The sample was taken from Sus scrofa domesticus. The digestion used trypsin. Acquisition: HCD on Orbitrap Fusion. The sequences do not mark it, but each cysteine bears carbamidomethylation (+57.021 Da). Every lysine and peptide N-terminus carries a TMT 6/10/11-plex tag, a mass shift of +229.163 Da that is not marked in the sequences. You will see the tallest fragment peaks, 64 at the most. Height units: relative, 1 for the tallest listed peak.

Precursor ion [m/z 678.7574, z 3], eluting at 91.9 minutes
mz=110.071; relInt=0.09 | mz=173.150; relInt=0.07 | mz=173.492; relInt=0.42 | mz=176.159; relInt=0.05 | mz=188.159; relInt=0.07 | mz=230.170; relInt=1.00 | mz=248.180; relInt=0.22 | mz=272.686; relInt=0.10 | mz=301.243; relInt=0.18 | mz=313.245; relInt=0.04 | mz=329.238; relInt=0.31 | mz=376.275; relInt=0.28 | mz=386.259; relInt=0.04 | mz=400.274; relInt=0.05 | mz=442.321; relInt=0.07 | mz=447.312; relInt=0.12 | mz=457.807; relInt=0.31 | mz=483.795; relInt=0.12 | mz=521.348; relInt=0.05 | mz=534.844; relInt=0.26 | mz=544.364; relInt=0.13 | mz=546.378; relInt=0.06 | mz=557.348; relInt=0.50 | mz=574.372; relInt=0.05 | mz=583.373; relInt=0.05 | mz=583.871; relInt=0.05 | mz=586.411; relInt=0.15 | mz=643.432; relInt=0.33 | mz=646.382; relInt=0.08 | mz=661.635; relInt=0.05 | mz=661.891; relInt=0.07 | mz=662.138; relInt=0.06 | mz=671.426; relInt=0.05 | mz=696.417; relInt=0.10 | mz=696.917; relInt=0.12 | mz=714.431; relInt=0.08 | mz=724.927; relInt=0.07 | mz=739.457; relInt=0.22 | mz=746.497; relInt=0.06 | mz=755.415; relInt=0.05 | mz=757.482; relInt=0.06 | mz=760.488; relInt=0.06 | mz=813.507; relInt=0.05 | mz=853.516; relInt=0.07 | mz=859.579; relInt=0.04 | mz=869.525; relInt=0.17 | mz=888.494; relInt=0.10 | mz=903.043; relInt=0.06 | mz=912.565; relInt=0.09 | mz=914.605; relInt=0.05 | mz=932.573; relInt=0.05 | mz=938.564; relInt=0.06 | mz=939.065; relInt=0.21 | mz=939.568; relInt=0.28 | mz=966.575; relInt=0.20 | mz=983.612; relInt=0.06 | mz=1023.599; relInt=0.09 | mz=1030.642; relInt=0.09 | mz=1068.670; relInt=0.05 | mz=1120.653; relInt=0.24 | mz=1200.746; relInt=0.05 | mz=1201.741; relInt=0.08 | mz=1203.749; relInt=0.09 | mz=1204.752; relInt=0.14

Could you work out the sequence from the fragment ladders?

Precursor: m/z 678.7574; charge: 3+; neutral mass: 2033.250 Da.

y-ion series, C-terminus onward, starting at 19.018 (water plus a proton):
y1 376.275: +357.257 = K(+229.16)
y3 586.411: +210.136 = a gap (could be L/I + P, in either order)
y4 643.432: +57.021 = G
y6 869.525: +226.093 = a gap (could be E + P, in either order)
y7 966.575: +97.050 = P
y8 1023.599: +57.024 = G
y9 1120.653: +97.054 = P
MH+ - last y ion: 913.60 = a gap, left open

The b series is read from the N-terminus and starts from a proton (1.007):
b1 329.238: +328.231 = V with the terminal +229.16
b2 442.321: +113.083 = L/I
b3 557.348: +115.027 = D
b4 914.605: +357.257 = K(+229.16)
b6 1068.670: +154.065 = a gap (could be G + P, in either order)

Combined: VLDKPGP<226.093>G<210.136>K. These steps give only the mass of each gap. L = Leu or Ile.

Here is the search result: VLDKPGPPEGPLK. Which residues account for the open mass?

Gap 226.093 -> PE (226.095)
Gap 210.136 -> PL (210.137)
Its calculated mass is 2033.249 Da, and the precursor gives 2033.250.

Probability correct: 99%
Assignments: cleaved tag = 230.170 | a1 = 301.243 | b1 = 329.238 | y1 = 376.275 | b2 = 442.321 | b4²⁺ = 457.807 | y7²⁺ = 483.795 | b6²⁺ = 534.844 | b3 = 557.348 | b7²⁺ = 583.373 | b7²⁺ 13C = 583.871 | y3 = 586.411 | y4 = 643.432 | b9²⁺ = 696.417 | b9²⁺ 13C = 696.917 | b10²⁺ = 724.927 | y10²⁺ = 739.457 | y12²⁺ = 853.516 | y6 = 869.525 | b4 = 914.605 | y7 = 966.575 | y8 = 1023.599 | b6 = 1068.670 | y9 = 1120.653